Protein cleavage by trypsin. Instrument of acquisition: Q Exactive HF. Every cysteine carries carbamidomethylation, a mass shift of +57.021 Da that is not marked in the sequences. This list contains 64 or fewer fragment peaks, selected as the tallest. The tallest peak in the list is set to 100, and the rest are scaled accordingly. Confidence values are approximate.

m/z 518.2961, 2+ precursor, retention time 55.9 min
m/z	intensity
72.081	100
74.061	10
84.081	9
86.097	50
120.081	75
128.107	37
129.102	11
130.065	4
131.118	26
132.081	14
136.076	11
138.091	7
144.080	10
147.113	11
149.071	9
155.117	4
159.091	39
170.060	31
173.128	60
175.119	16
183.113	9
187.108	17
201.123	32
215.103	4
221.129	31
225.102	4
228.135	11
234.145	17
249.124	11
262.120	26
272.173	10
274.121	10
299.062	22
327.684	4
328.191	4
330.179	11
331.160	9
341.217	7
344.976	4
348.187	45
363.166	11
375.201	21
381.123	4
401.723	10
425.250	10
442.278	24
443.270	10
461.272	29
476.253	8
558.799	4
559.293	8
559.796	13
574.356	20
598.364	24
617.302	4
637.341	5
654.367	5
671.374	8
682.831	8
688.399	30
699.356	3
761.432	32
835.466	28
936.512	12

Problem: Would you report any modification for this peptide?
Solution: None.

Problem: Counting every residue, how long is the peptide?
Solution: It has 9 residues.

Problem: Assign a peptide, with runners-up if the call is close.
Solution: VTFNLINSK - very strong

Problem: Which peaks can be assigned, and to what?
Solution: 72.081 -> immonium V | 74.061 -> immonium T | 84.081 -> immonium K-NH3 | 86.097 -> immonium L/I | 120.081 -> immonium F | 129.102 -> y1-H2O | 147.113 -> y1 | 173.128 -> a2 | 183.113 -> b2-H2O | 201.123 -> b2 | 221.129 -> int(TF-CO) | 228.135 -> int(NL) | 234.145 -> y2 | 249.124 -> int(TF) | 262.120 -> int(FN) | 330.179 -> b3-H2O | 331.160 -> y3-NH3 | 341.217 -> int(NLI) | 363.166 -> int(TFN) | 375.201 -> int(FNL) | 461.272 -> y4 | 476.253 -> int(TFNL) | 574.356 -> y5 | 671.374 -> b6-NH3 | 688.399 -> b6 | 835.466 -> y7 | 936.512 -> y8

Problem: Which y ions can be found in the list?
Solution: y1, y2, y4, y5, y7 and y8.

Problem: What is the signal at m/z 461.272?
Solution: The signal at m/z 461.272 corresponds to y4, namely the last 4 residues (INSK), charge 1+.